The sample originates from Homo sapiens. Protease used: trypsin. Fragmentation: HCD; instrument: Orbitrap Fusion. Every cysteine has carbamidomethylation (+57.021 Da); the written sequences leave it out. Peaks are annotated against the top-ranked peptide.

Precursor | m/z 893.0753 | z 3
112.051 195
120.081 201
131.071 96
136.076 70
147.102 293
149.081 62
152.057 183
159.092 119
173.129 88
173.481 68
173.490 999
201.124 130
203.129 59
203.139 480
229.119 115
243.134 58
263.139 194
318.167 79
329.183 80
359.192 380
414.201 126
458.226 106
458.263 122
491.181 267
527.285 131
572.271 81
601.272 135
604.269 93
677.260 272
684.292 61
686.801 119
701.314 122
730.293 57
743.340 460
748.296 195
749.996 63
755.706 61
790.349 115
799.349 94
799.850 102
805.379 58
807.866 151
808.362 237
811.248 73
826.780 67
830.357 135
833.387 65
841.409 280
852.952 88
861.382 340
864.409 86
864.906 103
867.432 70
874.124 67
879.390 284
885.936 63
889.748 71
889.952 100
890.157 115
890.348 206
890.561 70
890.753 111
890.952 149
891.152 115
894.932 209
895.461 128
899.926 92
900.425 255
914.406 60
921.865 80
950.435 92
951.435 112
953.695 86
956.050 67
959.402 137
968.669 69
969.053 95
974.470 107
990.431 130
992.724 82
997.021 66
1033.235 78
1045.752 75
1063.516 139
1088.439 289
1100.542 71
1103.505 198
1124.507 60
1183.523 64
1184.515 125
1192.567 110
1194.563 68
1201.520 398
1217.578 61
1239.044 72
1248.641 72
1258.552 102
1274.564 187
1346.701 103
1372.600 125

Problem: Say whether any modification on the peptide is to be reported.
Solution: Yes. What should be reported: oxidation on M19.

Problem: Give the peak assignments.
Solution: 159.09 [Imm-W] | 173.13 [a(2)] | 201.12 [b(2)] | 203.14 [y(2)] | 318.17 [y(3)] | 329.18 [b(3)] | 414.20 [internal-EIGN] | 458.23 [b(4)] | 491.18 [internal-DM[Oxidation]LD] | 572.27 [b(5)] | 684.29 [b(6)-NH3] | 701.31 [b(6)] | 830.36 [b(7)] | 861.38 [y(7)-H2O] | 879.39 [y(7)] | 950.44 [y(8)] | 959.40 [b(8)] | 1063.52 [y(9)] | 1088.44 [b(9)] | 1183.52 [b(10)-H2O] | 1184.52 [b(10)-NH3] | 1192.57 [y(10)] | 1201.52 [b(10)] | 1258.55 [b(11)] | 1372.60 [b(12)]

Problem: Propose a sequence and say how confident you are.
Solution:
- SLQENEEEEIGNLELAWDM[Oxidation]LDLA (confidence 0.85)
- SLQENEEEEIGNLELAW[Oxidation]DMLDLA (confidence 0.10)
Same sequence; the site is what is uncertain.

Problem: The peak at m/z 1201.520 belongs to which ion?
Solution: The peak at m/z 1201.520 is assigned to b(10), which represents the first 10 residues (SLQENEEEEI), charge 1+.

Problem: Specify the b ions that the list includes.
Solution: b2, b3, b4, b5, b6, b7, b8, b9, b10, b11 and b12.